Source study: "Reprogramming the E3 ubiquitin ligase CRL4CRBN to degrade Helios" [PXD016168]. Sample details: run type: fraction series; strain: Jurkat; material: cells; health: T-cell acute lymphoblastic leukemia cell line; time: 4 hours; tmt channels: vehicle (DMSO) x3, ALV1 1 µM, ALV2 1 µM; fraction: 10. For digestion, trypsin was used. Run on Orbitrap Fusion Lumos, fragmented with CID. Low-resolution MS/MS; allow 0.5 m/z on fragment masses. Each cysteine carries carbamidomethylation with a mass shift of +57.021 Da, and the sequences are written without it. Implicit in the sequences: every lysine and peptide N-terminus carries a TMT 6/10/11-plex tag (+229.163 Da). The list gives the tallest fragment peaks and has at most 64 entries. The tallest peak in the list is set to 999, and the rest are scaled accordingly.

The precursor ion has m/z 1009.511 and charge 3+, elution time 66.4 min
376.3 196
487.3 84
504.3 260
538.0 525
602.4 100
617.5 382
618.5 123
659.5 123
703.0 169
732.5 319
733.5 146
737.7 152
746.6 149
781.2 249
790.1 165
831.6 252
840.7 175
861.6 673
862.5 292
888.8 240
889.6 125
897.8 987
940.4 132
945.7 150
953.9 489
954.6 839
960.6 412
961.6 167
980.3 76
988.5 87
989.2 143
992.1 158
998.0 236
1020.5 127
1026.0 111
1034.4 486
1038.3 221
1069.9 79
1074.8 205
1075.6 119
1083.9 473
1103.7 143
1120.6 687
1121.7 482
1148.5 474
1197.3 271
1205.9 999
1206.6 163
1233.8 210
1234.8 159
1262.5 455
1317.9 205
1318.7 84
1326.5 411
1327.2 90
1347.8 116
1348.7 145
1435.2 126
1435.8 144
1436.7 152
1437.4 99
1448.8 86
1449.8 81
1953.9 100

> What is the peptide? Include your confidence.
KENEDENSSSTNLCVEDLQK
Reliability: 0.99

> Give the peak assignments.
376.3,y1+
487.3,y2-NH3+
504.3,y2+
538.0,b5++
602.4,b6++
617.5,y3+
618.5,y3+ isotope
659.5,b7++
703.0,b8++
732.5,y4+
733.5,y4+ isotope
746.6,b9++
790.1,b10++
831.6,b11-H2O++
840.7,b11++
861.6,y5+
862.5,y5+ isotope
897.8,b12++
953.9,b13++
960.6,y6+
961.6,y6+ isotope
1034.4,b14++ or y16++
1074.8,b15-H2O++ or b5+
1083.9,b15++
1103.7,y7-NH3+
1120.6,y7+
1121.7,y7+ isotope
1148.5,b16++
1205.9,b17++
1233.8,y8+
1234.8,y8+ isotope
1262.5,b18++
1317.9,b7+ or b19-NH3++
1326.5,b19++
1347.8,y9+
1448.8,y10+
1449.8,y10+ isotope